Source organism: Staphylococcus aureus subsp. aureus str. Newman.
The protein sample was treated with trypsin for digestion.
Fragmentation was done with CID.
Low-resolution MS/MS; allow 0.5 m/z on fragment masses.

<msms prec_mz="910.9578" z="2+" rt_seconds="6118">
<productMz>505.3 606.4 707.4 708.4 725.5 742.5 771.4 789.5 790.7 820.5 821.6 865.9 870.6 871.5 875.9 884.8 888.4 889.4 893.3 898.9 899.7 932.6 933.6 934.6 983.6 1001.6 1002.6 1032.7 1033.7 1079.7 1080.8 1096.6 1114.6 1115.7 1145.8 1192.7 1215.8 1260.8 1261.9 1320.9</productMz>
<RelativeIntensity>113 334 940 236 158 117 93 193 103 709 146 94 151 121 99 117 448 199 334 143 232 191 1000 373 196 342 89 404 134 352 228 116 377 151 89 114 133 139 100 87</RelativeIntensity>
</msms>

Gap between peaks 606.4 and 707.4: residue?
For a gap of 101.0, the match is threonine (T), with residue mass 101.0.

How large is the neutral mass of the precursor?
1819.901 Da, found by subtracting 1.00728 from the m/z and multiplying the difference by 2.

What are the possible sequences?
LTDC[Carbamidomethyl]ADLVLLTTDQSR
How sure: firm

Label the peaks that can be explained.
933.6 y8 | 707.4 y6 | 820.5 y7 | 888.4 b8 | 1032.7 y9 | 1114.6 b10 | 934.6 y8 M+1 | 1001.6 b9 | 606.4 y5 | 708.4 y6 M+1 | 889.4 b8 M+1 | 983.6 b9-H2O | 789.5 b7 | 1115.7 b10 M+1 | 870.6 b8-H2O | 821.6 y7 M+1 | 1260.8 y11 | 1033.7 y9 M+1 | 1215.8 b11 | 1096.6 b10-H2O | 505.3 y4 | 1261.9 y11 M+1 | 771.4 b7-H2O | 1002.6 b9 M+1 | 1145.8 y10

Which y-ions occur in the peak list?
y4, y5, y6, y7, y8, y9, y10 and y11.

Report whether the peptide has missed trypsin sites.
No missed sites.

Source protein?
Uncharacterized protein (NWMN_0259, A0A0H3KDX1), residues 206 to 221.

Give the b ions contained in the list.
b7, b8, b9, b10 and b11.